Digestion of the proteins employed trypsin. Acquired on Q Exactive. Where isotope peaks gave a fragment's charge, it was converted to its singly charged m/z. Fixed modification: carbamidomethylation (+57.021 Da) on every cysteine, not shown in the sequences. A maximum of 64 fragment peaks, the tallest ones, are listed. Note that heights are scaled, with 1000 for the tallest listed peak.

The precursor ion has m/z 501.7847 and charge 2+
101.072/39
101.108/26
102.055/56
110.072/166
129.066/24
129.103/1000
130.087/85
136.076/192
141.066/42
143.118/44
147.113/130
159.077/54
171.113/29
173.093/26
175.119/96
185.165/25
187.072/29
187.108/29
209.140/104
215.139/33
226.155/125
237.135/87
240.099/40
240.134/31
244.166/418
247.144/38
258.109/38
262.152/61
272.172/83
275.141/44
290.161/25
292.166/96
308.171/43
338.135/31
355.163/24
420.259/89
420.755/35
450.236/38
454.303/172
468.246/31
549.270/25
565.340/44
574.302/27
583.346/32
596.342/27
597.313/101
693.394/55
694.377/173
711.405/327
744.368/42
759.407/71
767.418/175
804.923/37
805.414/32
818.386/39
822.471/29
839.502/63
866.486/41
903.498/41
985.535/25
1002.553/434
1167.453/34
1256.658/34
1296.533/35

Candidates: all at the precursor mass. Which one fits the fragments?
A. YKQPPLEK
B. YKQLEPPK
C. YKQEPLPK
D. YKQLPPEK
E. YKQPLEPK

C; YKQEPLPK.

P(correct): 99%
Matched peaks: 101.072 -> imm Q; 101.108 -> imm K; 102.055 -> imm E; 129.103 -> y_1-H2O; 130.087 -> y_1-NH3; 136.076 -> imm Y; 147.113 -> y_1; 226.155 -> y_2-H2O; 244.166 -> y_2; 275.141 -> b_4^2; 292.166 -> b_2; 355.163 -> internal QEP; 420.259 -> y_7^2; 454.303 -> y_4; 468.246 -> internal QEPL; 549.270 -> b_4; 565.340 -> y_5-H2O; 583.346 -> y_5; 693.394 -> y_6-H2O; 694.377 -> y_6-NH3; 711.405 -> y_6; 759.407 -> b_6; 822.471 -> y_7-NH3; 839.502 -> y_7